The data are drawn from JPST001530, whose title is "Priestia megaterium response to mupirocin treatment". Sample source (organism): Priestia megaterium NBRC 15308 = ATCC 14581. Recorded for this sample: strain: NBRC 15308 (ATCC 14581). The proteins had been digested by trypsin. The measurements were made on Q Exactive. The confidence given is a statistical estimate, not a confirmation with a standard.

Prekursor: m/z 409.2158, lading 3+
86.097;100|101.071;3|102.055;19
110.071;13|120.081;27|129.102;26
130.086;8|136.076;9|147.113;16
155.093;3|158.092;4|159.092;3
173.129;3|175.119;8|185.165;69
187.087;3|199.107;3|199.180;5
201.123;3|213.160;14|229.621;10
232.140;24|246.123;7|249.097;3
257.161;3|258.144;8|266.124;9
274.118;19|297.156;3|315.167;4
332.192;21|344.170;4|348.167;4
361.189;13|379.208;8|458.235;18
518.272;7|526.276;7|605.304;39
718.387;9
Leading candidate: HQIFLEPEGR (confidence 99%)
Chemical formula: C55H84N16O16
Cleavages seen: 6 of 9
Taxon: Priestia megaterium
Fragment ions: 86.097: immonium L/I; 101.071: immonium Q; 102.055: immonium E; 110.071: immonium H; 120.081: immonium F; 158.092: y1-NH3+; 175.119: y1+; 229.621: y4++; 232.140: y2+; 249.097: b2-NH3+; 266.124: b2+; 379.208: b3+; 458.235: y4+; 526.276: b4+
Likely also present: VLSWGQK (2+), giving 147.113: y1+; 213.160: b2+; 332.192: y3+; 518.272: y4+; 605.304: y5+; 718.387: y6+